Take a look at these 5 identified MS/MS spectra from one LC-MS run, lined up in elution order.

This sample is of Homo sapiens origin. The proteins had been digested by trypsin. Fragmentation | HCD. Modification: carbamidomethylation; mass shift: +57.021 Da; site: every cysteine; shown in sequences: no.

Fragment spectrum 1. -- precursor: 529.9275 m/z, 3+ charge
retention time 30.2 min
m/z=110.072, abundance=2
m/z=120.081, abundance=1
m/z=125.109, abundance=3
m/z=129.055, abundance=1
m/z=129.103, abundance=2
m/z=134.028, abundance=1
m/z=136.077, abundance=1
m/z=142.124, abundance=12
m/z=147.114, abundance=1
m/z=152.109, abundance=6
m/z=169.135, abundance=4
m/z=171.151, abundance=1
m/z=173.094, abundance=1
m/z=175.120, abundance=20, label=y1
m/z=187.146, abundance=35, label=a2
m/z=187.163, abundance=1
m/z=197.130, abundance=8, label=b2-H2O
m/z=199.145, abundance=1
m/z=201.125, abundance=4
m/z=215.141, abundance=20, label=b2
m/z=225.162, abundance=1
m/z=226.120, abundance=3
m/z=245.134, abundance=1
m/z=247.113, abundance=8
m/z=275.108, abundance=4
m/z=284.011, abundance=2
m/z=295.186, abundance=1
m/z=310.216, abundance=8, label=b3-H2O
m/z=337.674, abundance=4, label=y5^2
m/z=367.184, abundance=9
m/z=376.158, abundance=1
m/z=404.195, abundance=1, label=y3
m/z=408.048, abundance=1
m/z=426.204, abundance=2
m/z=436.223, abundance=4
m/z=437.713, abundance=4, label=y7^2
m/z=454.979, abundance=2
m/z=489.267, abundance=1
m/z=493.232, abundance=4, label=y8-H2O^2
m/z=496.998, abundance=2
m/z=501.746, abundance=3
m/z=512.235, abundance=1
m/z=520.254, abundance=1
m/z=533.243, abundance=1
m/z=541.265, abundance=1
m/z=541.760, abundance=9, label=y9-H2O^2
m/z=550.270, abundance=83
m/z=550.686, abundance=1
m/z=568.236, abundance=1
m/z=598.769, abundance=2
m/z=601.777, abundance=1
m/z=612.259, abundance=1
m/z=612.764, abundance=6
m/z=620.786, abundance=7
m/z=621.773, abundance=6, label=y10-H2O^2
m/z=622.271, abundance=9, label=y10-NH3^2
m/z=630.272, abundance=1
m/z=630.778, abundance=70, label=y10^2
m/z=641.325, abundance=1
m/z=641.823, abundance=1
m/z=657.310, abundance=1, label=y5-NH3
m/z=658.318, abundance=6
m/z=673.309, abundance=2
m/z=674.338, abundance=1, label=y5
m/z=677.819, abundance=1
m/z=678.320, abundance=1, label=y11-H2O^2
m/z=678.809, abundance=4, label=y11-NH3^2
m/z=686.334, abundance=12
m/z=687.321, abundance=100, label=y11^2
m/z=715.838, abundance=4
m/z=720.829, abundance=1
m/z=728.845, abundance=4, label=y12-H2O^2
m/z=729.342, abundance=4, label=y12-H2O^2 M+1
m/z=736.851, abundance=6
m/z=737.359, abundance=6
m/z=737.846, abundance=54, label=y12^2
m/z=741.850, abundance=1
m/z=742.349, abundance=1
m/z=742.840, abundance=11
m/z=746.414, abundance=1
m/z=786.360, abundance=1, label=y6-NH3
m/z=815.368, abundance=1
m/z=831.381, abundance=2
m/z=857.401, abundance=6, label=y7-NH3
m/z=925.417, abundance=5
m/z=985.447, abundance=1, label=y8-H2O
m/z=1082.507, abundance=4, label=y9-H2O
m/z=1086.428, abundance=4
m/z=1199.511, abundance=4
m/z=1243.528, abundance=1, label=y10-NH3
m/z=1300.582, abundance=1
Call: LTICPQ[Deamidated]AENRNDR (0.99)
PTMs: deamidation on Q6; Elemental formula: C63H106N22O24S

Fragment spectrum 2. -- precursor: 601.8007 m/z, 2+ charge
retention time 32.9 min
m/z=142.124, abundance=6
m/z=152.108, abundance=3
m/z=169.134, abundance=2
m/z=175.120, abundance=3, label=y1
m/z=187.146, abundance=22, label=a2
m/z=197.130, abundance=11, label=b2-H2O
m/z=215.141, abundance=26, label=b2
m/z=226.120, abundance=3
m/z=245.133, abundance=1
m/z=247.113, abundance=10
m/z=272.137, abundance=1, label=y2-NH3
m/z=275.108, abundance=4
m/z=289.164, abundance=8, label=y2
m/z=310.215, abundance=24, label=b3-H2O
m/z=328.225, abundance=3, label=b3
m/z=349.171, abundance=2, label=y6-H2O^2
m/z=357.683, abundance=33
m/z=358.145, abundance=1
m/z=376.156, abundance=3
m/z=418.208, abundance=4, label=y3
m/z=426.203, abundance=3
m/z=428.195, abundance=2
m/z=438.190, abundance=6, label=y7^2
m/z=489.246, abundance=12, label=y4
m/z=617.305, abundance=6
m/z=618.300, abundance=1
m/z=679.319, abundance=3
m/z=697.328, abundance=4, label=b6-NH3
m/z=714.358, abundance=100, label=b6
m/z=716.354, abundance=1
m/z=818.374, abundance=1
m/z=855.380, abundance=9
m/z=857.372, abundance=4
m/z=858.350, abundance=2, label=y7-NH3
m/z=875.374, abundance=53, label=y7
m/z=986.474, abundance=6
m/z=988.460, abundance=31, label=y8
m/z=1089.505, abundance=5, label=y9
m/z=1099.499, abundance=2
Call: LTICPQ[Deamidated]AENR (0.99)
PTMs: deamidation on Q6; Elemental formula: C49H83N15O18S

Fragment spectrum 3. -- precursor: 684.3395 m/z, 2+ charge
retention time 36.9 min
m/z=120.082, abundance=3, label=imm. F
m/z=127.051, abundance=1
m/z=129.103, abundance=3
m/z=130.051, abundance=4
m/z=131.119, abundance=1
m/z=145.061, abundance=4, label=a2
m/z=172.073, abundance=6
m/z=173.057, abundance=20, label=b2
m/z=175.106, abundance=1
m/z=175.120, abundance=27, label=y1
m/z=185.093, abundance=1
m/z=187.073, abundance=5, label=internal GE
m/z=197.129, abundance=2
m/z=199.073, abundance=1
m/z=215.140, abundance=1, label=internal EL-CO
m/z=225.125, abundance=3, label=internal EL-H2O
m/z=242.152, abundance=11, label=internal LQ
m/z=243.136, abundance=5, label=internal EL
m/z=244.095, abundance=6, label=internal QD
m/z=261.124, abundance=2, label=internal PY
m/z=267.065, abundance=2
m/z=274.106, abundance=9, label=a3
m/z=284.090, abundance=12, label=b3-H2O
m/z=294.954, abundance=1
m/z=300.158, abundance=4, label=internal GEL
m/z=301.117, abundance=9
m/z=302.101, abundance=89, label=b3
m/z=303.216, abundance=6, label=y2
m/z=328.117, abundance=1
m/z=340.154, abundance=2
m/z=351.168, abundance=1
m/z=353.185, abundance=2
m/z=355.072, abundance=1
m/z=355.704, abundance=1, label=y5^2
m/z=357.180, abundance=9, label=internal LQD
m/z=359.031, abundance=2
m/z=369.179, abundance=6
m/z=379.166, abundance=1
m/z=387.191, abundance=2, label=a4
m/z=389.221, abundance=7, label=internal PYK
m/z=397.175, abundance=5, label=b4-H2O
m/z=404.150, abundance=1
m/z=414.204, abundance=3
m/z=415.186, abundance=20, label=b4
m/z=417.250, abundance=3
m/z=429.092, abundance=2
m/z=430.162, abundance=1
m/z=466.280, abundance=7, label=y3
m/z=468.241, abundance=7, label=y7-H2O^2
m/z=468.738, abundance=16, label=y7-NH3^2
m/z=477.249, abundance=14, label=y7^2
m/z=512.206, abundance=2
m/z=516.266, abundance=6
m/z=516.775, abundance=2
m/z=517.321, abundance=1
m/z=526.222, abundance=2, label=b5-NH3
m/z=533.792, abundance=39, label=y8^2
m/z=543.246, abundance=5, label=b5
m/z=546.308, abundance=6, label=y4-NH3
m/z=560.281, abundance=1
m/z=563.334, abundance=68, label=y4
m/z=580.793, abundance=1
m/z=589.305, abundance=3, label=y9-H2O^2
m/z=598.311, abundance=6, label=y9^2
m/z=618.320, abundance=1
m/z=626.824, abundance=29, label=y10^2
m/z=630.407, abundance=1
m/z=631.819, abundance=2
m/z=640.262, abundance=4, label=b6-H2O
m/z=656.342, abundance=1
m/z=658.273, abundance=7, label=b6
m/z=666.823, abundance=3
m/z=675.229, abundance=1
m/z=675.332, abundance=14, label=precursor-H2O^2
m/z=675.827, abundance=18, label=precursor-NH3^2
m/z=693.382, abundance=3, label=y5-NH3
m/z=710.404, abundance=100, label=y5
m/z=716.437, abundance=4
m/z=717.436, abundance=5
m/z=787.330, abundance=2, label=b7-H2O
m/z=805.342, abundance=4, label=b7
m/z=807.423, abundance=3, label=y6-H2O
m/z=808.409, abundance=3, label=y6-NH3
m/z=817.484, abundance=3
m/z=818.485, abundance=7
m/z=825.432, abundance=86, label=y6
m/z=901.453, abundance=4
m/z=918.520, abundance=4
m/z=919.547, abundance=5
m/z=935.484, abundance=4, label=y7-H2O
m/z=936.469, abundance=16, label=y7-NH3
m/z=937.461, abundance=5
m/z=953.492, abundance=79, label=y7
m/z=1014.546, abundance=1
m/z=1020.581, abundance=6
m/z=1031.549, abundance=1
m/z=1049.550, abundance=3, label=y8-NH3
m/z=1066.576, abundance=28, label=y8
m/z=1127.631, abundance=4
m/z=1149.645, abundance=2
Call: N[Deamidated]GELQDFPYKR (0.99)
PTMs: deamidation on N1; Elemental formula: C61H90N16O20

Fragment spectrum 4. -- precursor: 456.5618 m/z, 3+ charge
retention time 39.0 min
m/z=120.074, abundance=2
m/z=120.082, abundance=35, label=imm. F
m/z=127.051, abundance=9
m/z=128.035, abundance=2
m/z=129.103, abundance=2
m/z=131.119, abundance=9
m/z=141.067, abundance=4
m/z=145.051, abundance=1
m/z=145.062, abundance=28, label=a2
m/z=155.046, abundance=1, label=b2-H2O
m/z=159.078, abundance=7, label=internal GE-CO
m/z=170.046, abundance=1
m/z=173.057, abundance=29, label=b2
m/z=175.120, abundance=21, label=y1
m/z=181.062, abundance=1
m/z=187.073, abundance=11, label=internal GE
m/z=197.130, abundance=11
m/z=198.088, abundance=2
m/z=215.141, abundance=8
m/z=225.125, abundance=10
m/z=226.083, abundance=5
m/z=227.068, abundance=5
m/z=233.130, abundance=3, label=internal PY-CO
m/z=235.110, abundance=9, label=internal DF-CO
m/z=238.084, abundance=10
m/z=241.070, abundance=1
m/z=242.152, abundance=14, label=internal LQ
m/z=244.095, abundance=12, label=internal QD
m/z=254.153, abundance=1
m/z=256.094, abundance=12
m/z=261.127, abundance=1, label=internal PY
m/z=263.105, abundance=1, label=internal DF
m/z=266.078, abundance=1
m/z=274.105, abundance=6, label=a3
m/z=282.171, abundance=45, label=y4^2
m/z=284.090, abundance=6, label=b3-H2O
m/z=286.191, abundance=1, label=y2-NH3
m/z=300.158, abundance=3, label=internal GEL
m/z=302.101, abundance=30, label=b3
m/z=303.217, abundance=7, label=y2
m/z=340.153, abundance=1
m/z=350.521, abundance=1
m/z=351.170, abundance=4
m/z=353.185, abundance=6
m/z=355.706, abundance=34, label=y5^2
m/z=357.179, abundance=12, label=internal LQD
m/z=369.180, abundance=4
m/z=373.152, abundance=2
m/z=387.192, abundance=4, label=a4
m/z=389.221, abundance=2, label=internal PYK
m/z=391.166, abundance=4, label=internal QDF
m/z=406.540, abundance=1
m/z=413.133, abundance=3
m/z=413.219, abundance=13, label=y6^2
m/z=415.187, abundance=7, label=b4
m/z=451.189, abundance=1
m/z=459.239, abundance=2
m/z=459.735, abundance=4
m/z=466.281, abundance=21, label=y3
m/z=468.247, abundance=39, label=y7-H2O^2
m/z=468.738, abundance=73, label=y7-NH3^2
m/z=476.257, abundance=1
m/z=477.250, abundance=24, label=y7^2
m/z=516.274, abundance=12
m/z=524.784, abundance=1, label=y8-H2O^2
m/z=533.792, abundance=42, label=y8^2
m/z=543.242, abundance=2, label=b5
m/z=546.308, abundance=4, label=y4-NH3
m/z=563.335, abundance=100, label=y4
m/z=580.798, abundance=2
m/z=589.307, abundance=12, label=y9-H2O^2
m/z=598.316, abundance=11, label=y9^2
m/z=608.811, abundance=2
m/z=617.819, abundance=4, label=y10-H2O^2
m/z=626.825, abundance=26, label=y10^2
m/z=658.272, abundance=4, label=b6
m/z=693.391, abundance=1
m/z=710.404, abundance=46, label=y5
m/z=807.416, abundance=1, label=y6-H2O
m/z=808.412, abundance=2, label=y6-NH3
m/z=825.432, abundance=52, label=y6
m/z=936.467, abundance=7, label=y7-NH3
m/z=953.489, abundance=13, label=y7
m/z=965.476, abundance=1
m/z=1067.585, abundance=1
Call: N[Deamidated]GELQDFPYKR (0.99)
PTMs: deamidation on N1; Elemental formula: C61H90N16O20

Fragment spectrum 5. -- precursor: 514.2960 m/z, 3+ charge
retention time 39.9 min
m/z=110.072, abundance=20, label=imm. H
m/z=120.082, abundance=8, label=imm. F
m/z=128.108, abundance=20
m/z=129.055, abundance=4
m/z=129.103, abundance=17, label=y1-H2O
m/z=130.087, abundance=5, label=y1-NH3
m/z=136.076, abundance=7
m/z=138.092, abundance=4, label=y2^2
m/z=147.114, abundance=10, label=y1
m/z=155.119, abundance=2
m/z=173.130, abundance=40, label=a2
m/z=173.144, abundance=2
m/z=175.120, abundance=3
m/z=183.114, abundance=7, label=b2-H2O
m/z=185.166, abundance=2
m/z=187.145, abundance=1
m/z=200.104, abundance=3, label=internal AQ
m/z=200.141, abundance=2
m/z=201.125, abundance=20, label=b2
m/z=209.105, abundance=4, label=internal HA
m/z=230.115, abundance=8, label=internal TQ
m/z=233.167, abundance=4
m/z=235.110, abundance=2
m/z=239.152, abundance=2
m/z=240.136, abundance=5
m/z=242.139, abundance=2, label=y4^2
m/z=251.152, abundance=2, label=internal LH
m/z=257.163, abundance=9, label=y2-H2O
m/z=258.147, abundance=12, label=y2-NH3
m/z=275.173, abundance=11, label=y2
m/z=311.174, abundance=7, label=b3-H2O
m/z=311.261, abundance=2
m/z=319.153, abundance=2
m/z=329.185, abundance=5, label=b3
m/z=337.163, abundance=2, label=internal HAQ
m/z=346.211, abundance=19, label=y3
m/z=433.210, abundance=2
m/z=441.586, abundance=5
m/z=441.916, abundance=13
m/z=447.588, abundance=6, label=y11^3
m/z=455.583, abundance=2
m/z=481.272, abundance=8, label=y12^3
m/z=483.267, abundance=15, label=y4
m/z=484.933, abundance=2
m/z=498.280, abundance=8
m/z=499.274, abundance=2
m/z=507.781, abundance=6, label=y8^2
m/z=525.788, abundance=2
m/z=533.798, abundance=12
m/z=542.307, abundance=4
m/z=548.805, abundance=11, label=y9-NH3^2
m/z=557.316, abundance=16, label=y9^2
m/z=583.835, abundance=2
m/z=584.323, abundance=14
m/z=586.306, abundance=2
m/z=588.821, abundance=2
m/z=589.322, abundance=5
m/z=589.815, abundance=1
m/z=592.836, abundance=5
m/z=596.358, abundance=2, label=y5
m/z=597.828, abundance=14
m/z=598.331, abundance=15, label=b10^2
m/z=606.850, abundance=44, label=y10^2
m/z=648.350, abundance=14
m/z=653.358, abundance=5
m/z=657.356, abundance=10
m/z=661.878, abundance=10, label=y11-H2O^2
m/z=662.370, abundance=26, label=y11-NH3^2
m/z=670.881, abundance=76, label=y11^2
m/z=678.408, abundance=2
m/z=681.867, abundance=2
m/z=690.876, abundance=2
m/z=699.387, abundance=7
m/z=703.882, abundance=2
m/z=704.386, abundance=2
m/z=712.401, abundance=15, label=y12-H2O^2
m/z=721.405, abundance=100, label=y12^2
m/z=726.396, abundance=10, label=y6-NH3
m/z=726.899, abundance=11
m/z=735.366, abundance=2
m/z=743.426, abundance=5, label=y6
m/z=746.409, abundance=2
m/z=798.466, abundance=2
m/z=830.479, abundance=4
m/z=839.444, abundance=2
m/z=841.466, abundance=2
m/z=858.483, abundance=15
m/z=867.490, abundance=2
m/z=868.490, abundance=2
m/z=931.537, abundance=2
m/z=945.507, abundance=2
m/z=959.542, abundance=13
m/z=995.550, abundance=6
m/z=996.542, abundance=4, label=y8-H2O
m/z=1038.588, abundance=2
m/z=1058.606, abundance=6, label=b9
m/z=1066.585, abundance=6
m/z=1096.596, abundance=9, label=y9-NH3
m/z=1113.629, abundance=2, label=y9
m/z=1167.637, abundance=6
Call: VTQVVRDFLHAQK (0.99)
PTMs: none; Elemental formula: C69H113N21O19